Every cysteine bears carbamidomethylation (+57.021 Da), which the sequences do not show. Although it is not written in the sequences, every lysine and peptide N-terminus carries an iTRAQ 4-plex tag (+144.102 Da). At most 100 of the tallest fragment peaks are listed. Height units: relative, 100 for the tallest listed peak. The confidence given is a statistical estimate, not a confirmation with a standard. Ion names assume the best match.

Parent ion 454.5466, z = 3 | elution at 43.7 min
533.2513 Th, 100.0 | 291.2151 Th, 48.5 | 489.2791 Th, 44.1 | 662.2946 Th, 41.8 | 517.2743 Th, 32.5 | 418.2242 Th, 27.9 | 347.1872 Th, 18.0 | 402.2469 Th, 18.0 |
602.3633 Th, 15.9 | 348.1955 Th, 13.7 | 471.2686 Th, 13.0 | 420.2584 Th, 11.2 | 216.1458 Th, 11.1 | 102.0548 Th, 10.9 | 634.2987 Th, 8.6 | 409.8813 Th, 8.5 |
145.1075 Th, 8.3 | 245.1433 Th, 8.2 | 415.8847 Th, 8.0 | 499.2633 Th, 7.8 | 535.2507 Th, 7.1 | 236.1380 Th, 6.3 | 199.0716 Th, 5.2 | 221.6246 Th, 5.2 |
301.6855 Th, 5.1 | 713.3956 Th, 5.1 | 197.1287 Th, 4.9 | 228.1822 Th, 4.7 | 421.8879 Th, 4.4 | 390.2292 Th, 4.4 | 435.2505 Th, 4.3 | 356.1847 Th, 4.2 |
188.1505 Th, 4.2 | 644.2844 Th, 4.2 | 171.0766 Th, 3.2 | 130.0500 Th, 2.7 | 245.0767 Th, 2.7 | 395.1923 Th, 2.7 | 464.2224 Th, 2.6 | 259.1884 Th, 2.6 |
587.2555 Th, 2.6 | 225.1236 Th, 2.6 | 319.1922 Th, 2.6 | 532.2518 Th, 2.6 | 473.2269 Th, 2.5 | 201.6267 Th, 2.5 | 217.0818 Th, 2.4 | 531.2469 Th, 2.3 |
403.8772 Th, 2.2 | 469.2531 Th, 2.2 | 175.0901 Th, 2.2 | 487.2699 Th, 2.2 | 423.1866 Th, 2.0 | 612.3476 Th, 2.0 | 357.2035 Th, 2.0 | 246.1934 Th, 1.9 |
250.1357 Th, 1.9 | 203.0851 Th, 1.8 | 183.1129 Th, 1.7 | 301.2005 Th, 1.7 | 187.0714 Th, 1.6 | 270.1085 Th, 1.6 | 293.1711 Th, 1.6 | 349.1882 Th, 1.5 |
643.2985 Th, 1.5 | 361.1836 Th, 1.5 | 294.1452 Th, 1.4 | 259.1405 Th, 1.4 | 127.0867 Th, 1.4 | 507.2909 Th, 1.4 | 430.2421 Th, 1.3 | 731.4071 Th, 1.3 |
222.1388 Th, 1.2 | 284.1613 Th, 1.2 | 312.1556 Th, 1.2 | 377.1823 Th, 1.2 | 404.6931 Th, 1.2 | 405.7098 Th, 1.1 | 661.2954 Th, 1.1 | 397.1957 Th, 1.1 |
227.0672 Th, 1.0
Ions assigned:
* 291.2151 = y1+
* 420.2584 = y2+
* 587.2555 = y3+
* 216.1458 = b1+
* 347.1872 = b2+
* 418.2242 = b3+
* 533.2513 = b4+
* 662.2946 = b5+
* 402.2469 = y2-H2O+
* 201.6267 = y2-H2O++
* 489.2791 = y3-H3PO4+
* 245.1433 = y3-H3PO4++
* 602.3633 = y4-H3PO4+
* 301.6855 = y4-H3PO4++
* 731.4071 = y5-H3PO4+
* 644.2844 = b5-H2O+
* 188.1505 = a1+
* 319.1922 = a2+
* 390.2292 = a3+
* 634.2987 = a5+
* 421.8879 = prec-H3PO4+++
* 175.0901 = int. MA-CO
* 187.0714 = int. AD
* 203.0851 = int. MA
* 217.0818 = int. DE-CO
* 227.0672 = int. DE-H2O
* 245.0767 = int. DE
* 102.0548 = immonium E
Assignment: AMADELS(+79.97)EK
Probability: 99%
Modifications: phosphorylation on S7
Formula: C48[13C]6H93N12[15N]2O22PS
Matched intensity: 66%
Bond coverage: 8 of 8
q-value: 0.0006
Source protein: Caveolin-1 (CAV1, Q03135)
Position in protein: 31-39
Species: Homo sapiens
Neutral mass: 1360.618 Da
Stretches of unproven order: none

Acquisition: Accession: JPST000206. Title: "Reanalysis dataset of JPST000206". Material from Homo sapiens was analysed. Sample details: strain: HCT116; material: cells; extract: IMAC phosphopeptide enrichment; itraq mix: metastatic clone (116, 117) and non-metastatic parent clone (114, 115). The peptides result from digestion with trypsin. The mass spectrometer was LTQ Orbitrap Velos.